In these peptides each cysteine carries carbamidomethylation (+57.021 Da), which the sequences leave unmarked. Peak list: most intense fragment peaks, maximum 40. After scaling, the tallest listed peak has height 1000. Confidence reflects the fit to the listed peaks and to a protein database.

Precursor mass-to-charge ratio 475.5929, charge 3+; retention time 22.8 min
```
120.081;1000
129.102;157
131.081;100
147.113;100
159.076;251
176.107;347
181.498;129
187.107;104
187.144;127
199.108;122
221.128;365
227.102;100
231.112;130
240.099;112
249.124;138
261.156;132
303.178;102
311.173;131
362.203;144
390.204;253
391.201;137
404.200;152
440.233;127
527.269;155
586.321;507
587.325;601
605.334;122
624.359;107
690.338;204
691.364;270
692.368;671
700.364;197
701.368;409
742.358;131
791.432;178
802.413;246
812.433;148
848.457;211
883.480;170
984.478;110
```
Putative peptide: QQVSVASTALHQR [90%]
Calculated monoisotopic mass: 1423.7532 Da
Share of listed intensity explained: 11%
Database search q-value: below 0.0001
Protein: Uncharacterized protein (TGME49_289540, S8EZZ7)
Residues: 636-648
Species: Toxoplasma gondii
Measured neutral mass: 1423.757 Da
Residues the ladder does not order: Q1-V5, A9-L10, Q12-R13
Fragment assignments: [(700.36, "b7"), (883.48, "y8"), (812.43, "y7"), (440.23, "y3"), (240.10, "b2-NH3"), (624.36, "y5"), (303.18, "y2")]

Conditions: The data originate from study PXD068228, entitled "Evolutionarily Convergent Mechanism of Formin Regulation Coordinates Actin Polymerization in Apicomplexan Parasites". Source organism: Toxoplasma gondii ME49. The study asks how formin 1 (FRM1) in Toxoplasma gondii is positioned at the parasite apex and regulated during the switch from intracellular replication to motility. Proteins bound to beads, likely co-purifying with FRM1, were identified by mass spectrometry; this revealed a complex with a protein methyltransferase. Recorded for this sample: strain: ME49; extract: in-gel tryptic digest. The proteins underwent trypsin digestion. The data come from Orbitrap Eclipse.